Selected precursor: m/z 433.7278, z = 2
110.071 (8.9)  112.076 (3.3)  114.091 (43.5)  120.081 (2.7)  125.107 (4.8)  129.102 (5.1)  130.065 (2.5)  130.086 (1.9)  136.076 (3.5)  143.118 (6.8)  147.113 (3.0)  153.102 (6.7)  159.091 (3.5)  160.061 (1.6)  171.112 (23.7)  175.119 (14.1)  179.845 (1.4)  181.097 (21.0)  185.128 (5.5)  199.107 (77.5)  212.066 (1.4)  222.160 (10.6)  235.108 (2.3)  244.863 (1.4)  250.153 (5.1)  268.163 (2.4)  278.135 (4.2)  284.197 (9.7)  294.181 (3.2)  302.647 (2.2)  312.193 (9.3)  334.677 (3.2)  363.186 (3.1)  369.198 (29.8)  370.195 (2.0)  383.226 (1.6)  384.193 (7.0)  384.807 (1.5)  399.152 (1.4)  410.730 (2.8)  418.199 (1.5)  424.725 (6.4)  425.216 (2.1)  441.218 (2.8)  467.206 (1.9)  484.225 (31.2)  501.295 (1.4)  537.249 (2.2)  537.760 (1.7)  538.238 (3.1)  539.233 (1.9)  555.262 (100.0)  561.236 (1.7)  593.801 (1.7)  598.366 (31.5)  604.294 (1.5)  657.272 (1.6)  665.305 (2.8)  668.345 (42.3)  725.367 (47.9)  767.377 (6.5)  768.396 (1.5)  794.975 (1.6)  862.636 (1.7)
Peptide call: [+42.0106]-VGIADGHR
Posterior probability: 0.99
Chemical formula: C36H59N13O12 | Calculated mass: 865.4406 Da | Organism: Homo sapiens | Neutral mass: 865.441 Da | Residues whose order the peaks leave open: G6-H7
Interpreted peaks:
110.071 (8.9) [imm H]  112.076 (3.3) [n/a]  114.091 (43.5) [a1+]  120.081 (2.7) [n/a]  125.107 (4.8) [n/a]  129.102 (5.1) [n/a]  130.065 (2.5) [n/a]  130.086 (1.9) [n/a]  136.076 (3.5) [n/a]  143.118 (6.8) [n/a]  147.113 (3.0) [n/a]  153.102 (6.7) [n/a]  159.091 (3.5) [n/a]  160.061 (1.6) [n/a]  171.112 (23.7) [a2+]  175.119 (14.1) [y1+]  179.845 (1.4) [n/a]  181.097 (21.0) [b2-H2O+]  185.128 (5.5) [int(IA)]  199.107 (77.5) [b2+]  212.066 (1.4) [n/a]  222.160 (10.6) [n/a]  235.108 (2.3) [n/a]  244.863 (1.4) [n/a]  250.153 (5.1) [n/a]  268.163 (2.4) [n/a]  278.135 (4.2) [y5++]  284.197 (9.7) [a3+]  294.181 (3.2) [b3-H2O+]  302.647 (2.2) [n/a]  312.193 (9.3) [b3+]  334.677 (3.2) [y6++]  363.186 (3.1) [y7++]  369.198 (29.8) [y3+]  370.195 (2.0) [n/a]  383.226 (1.6) [b4+]  384.193 (7.0) [n/a]  384.807 (1.5) [n/a]  399.152 (1.4) [n/a]  410.730 (2.8) [n/a]  418.199 (1.5) [n/a]  424.725 (6.4) [p-H2O++]  425.216 (2.1) [p-NH3++]  441.218 (2.8) [n/a]  467.206 (1.9) [n/a]  484.225 (31.2) [y4+]  501.295 (1.4) [n/a]  537.249 (2.2) [y5-H2O+]  537.760 (1.7) [n/a]  538.238 (3.1) [y5-NH3+]  539.233 (1.9) [n/a]  555.262 (100.0) [y5+]  561.236 (1.7) [n/a]  593.801 (1.7) [n/a]  598.366 (31.5) [n/a]  604.294 (1.5) [n/a]  657.272 (1.6) [n/a]  665.305 (2.8) [n/a]  668.345 (42.3) [y6+]  725.367 (47.9) [y7+]  767.377 (6.5) [n/a]  768.396 (1.5) [n/a]  794.975 (1.6) [n/a]  862.636 (1.7) [n/a]

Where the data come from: The origin of the sample is Homo sapiens. Digestion protease: trypsin. Ion dissociation was performed by HCD.